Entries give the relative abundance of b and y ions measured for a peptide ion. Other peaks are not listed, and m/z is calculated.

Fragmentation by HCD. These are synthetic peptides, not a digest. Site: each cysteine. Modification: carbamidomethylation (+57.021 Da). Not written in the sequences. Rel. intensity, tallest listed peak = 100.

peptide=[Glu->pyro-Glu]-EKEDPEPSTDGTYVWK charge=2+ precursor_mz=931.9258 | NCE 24
147.1128 7 y1
240.1343 7 b2
333.1921 35 y2
369.1768 6 b3
432.2605 8 y3
484.2038 100 b4
577.2798 4 y10++
581.2566 3 b5
595.3239 3 y4
690.3275 11 y12++
696.3715 1 y5
710.2991 62 b6
716.2991 1 b13++
747.8410 4 y13++
753.3930 25 y6
765.8334 1 b14++
807.3519 2 b7
858.8730 2 b15++
868.4199 5 y7
894.3840 4 b8
969.4677 4 y8
995.4316 2 b9
1056.4996 3 y9
1110.4586 17 b10
1153.5524 69 y10
1268.5277 4 b12
1282.5950 3 y11
1379.6478 54 y12
1431.5911 5 b13
1530.6594 16 b14
1623.7173 1 y14
1716.7388 3 b15

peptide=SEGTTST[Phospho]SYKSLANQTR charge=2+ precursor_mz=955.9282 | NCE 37
175.1190 16 y1
217.0819 35 b2
274.1034 20 b3
276.1666 9 y2
375.1510 12 b4
404.2252 12 y3
518.2681 23 y4
540.7935 4 y9++
589.3052 46 y5
702.3893 37 y6
789.4213 100 y7
917.5163 50 y8
1080.5796 36 y9
1167.6117 46 y10

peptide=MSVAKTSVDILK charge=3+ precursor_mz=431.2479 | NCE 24
147.1128 8 y1
187.1441 2 y3++
219.0798 7 b2
260.1969 5 y2
373.2809 5 y3
452.2791 8 y8++
487.7977 16 y9++
488.3079 12 y4
537.3319 26 y10++
580.8479 100 y11++
587.3763 3 y5
674.4083 6 y6
775.4560 15 y7
903.5510 5 y8
919.4553 2 b9
974.5881 6 y9

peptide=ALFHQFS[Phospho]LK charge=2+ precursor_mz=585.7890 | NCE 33
147.1128 100 y1
185.1284 84 b2
260.1969 50 y2
332.1969 9 b3
420.1942 8 y6++
469.2558 41 b4
493.7284 10 y7++
550.2704 3 y8++
574.2637 3 y4
597.3143 44 b5
744.3828 17 b6
839.3811 21 y6
986.4495 12 y7

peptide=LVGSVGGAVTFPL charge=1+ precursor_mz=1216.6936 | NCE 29
213.1598 9 b2
229.1547 59 y2
357.2133 15 b4
376.2231 23 y3
456.2816 20 b5
641.3617 100 b8
704.3978 15 y7
740.4301 80 b9
841.4778 63 b10
988.5462 80 b11
1085.5990 10 b12

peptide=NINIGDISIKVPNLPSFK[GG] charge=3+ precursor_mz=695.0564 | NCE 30
228.1343 69 b2
261.1557 41 y1
342.1772 33 b3
408.2242 29 y2
455.2613 9 b4
458.7480 3 y7++
495.2562 9 y3
592.3090 100 y4
628.8717 2 y10++
632.8666 1 b12++
672.3877 8 y11++
705.3930 10 y5
728.9297 10 y12++
740.3937 2 b7
786.4432 7 y13++
814.9540 38 y14++
819.4359 3 y6
871.4960 25 y15++
916.4887 60 y7
928.5175 44 y16++
985.0595 2 y17++
1015.5571 14 y8
1143.6521 15 y9
1167.6732 2 b11
1256.7361 5 y10
1264.7260 12 b12
1343.7682 12 y11
1456.8522 2 y12
1571.8792 2 y13